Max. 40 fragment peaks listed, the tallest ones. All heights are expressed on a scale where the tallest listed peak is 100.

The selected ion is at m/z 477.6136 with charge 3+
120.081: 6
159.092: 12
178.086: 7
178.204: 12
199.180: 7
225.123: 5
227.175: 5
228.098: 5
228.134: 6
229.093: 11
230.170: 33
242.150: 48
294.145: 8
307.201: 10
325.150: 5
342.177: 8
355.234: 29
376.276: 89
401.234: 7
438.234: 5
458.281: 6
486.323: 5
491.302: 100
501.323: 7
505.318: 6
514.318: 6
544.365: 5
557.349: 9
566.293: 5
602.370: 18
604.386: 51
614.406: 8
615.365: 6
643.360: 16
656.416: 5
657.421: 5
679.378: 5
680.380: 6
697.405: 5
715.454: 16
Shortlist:
1. IQLINNMLDK[TMT6plex] (high, 99%)
PTMs: a TMT 6/10/11-plex tag on K10; Explained intensity: 65%; Backbone bonds with an ion: 5 of 9; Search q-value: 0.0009; From protein: Phosphoglycerate kinase 1 (Pgk1, P09411); Protein positions: 221-230; Species: Mus musculus
Peaks accounted for: 376.276 y1, 491.302 y2, 604.386 y3, 242.150 b2, 355.234 b3, 225.123 b2-NH3, 679.378 b6-NH3, 199.180 int. LI-CO, 227.175 int. LI, 228.134 int. IN, 229.093 int. NN, 342.177 int. INN, 230.170 tag ion

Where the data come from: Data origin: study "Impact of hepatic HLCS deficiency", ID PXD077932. This one is from Mus musculus. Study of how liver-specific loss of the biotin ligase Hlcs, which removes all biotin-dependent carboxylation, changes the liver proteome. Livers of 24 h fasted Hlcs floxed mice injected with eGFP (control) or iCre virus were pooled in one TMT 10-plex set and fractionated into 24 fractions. Experimental condition: run type: fraction series; material: liver; genotype: Hlcs floxed; time: 24 h fasted; tmt mix: eGFP-injected control and iCre-injected Hlcs liver knockout; fraction: 7. Proteolysis: trypsin. The peptide ions were fragmented by HCD; the mass spectrometer was Orbitrap Fusion Lumos.